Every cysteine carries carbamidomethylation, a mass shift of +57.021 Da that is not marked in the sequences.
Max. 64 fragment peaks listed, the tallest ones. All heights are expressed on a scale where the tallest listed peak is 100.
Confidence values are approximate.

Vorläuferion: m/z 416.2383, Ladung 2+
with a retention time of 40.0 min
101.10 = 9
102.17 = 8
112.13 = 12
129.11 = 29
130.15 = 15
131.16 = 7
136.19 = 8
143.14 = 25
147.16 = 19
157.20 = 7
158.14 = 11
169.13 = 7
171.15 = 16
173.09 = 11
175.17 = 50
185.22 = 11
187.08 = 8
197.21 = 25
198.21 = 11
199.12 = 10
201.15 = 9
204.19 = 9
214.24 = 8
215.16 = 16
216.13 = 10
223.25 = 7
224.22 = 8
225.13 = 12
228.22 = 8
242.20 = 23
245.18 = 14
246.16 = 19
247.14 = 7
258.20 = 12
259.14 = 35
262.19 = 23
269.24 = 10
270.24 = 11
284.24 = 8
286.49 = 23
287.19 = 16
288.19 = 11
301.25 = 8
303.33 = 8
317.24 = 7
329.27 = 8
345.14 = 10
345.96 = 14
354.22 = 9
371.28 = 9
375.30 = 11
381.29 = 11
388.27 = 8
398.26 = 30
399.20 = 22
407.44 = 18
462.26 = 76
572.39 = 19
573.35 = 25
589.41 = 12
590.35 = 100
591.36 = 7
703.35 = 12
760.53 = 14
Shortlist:
  AGIQSISR 99%
Modifications: none; Calculated monoisotopic mass: 830.4610 Da; Mass error: +1.2 ppm; Share of listed intensity explained: 45%; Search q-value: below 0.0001; Residues the ladder does not order: none
Fragment annotation: 590.35 = y5, 462.26 = y4, 175.17 = y1, 129.11 = b2, 573.35 = y5-NH3, 262.19 = y2, 242.20 = b3, 572.39 = y5-H2O, 407.44 = precursor-H2O²⁺, 245.18 = y2-NH3, 760.53 = y7, 703.35 = y6, 375.30 = y3, 158.14 = y1-NH3, 101.10 = a2, 224.22 = b3-H2O, 214.24 = a3, 591.36 = y5 M+1, 157.20 = y1-H2O

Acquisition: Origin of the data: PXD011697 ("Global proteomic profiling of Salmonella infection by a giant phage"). Species of origin: Salmonella phage SPN3US. Sample conditions: material: cells; medium: M9CA medium with glucose. Proteins were cut into peptides with trypsin. Note that the instrument was Orbitrap Fusion Lumos. Low-resolution MS/MS; allow 0.5 m/z on fragment masses.